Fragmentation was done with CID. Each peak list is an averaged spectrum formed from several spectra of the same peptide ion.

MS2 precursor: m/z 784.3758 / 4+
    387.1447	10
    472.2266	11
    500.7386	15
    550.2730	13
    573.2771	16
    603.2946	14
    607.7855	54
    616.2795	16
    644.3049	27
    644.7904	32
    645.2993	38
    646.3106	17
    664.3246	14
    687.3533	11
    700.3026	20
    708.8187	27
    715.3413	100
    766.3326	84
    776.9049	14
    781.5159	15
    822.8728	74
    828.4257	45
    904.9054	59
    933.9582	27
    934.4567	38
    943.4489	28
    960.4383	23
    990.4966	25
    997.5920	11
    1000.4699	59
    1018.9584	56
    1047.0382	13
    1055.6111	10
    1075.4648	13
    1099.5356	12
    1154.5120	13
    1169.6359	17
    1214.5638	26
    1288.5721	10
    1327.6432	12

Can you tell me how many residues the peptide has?
Peptide length = 29 residues.

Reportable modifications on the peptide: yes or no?
No, none.

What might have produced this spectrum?
RPFGDAALDGVDLYIDQGGVDGHYDELAR
Match confidence: 99%

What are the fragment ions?
715.3413 b7, 766.3326 y14++, 822.8728 y15++, 1000.4699 b10, 607.7855 b12++, 828.4257 b8, 645.2993 y12++ isotope, 644.7904 y12++, 943.4489 b9, 708.8187 y13++, 644.3049 b6, 1214.5638 b12, 960.4383 y8, 700.3026 y13-NH3++, 616.2795 y11++, 500.7386 b10++, 664.3246 b13++, 603.2946 y5, 550.2730 b11++, 1075.4648 y9, 1327.6432 b13, 1099.5356 b11, 472.2266 b9++, 687.3533 a7, 1288.5721 y12, 387.1447 DGVD internal

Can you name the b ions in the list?
b6, b7, b8, b9, b10, b11, b12 and b13.

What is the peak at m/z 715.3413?
The ion b7 gives the peak at m/z 715.3413; it corresponds to the first 7 residues (RPFGDAA), charge 1+.